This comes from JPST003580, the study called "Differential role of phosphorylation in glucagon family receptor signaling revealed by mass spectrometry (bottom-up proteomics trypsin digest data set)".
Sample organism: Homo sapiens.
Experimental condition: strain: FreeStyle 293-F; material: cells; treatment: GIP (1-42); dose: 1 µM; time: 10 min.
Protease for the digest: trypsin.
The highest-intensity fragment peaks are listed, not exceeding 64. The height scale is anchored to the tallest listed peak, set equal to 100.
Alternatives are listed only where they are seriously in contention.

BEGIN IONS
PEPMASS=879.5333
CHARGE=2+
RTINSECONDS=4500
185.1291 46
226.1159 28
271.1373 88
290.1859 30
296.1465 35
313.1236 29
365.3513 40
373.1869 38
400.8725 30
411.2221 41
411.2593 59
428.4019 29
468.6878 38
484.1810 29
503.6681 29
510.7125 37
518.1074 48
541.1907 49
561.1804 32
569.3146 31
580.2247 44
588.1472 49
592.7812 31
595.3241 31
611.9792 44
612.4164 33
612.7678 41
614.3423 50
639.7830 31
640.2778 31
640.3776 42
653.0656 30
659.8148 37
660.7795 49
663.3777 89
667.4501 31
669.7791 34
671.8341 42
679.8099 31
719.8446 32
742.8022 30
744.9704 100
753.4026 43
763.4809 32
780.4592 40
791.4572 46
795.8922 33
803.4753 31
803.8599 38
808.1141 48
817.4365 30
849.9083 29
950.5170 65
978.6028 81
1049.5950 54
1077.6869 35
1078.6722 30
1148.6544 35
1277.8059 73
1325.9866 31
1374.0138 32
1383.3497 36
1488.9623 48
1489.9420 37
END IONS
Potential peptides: unidentified
Observed mass: 1757.052 Da